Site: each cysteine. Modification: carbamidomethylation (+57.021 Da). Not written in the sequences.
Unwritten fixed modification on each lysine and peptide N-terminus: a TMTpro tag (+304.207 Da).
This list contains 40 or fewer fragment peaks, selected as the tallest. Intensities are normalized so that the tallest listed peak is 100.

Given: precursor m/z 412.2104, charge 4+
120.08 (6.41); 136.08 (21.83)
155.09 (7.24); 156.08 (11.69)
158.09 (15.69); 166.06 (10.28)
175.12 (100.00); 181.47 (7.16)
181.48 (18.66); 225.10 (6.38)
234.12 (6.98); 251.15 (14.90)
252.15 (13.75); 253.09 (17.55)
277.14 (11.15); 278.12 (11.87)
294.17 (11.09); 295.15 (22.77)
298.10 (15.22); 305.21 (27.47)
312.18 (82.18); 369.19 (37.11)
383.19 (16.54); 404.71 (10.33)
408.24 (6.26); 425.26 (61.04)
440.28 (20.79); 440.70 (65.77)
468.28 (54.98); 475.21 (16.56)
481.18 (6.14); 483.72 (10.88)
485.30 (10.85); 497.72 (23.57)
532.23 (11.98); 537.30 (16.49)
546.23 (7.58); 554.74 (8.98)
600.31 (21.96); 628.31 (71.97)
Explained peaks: 136.08 is Y immonium, 158.09 is y1-NH3, 175.12 is y1, 225.10 is internal-HD-CO, 251.15 is internal-IH, 253.09 is internal-HD, 294.17 is y2-H2O, 295.15 is y2-NH3, 298.10 is internal-CH, 305.21 is whole tag, 312.18 is y2, 383.19 is b3(2+), 408.24 is y3-NH3, 425.26 is y3, 440.28 is a1, 440.70 is b4(2+), 468.28 is b1, 481.18 is internal-HDNN, 497.72 is b5(2+), 546.23 is b6-NH3(2+), 554.74 is b6(2+), 600.31 is a2, 628.31 is b2
Rank 1: YCHDNNIIHR [firm]
Mods: only the fixed ones | Theoretical neutral mass: 1644.8115 Da | Precursor error: +0.6 ppm | Intensity explained: 76% | Bond coverage: 9 of 9 | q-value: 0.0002 | Order not fixed by the main ion series: none

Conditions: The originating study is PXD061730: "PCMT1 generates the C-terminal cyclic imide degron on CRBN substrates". Species listed for the study: Homo sapiens and Mus musculus. Sample conditions: run type: fraction series; material: hippocampus; tmt channels: wild type and Crbn knockout mice (4 each); fraction: 4. The proteins had been digested by trypsin. MS/MS on Orbitrap Eclipse, fragmentation by HCD.